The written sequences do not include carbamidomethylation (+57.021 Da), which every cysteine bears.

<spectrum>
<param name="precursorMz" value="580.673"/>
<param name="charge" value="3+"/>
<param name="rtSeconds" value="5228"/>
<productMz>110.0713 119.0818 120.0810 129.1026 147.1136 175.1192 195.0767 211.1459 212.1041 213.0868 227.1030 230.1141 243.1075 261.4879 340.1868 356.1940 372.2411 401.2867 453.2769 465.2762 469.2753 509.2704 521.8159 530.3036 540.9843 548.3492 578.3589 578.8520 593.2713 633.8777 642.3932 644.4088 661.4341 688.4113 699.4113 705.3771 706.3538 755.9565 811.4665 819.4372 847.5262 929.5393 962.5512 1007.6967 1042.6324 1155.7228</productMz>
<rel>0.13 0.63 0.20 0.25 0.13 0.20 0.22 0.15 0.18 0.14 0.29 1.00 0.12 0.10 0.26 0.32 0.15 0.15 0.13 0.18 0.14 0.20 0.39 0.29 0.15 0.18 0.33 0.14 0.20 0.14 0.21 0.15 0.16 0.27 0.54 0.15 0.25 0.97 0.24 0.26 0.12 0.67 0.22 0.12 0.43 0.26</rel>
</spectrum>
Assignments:
230.1141 → b2
755.9565 → y13 2+
929.5393 → y8
699.4113 → y12 2+
1042.6324 → y9
521.8159 → y9 2+
578.3589 → y10 2+
356.1940 → internal QLN
1155.7228 → y10
811.4665 → b7
642.3932 → y11 2+
175.1192 → y1
465.2762 → y8 2+
212.1041 → b2-H2O
372.2411 → y6 2+
401.2867 → y3
644.4088 → y5
469.2753 → internal LNQL
633.8777 → y11-NH3 2+
213.0868 → b2-NH3
243.1075 → internal NQ
Top hit: TQLNQLLGEVKDLLR, probability 99%
Modifications: none
Chemical formula: C76H134N22O24
Monoisotopic mass: 1738.9941 Da
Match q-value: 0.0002
From protein: Thrombospondin-4 (Thbs4, Q9Z1T2)
Residues: 230-244

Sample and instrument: In terms of species, the sample is from Mus musculus. The digesting enzyme was trypsin. Fragmentation: HCD; instrument: Orbitrap Exploris 480.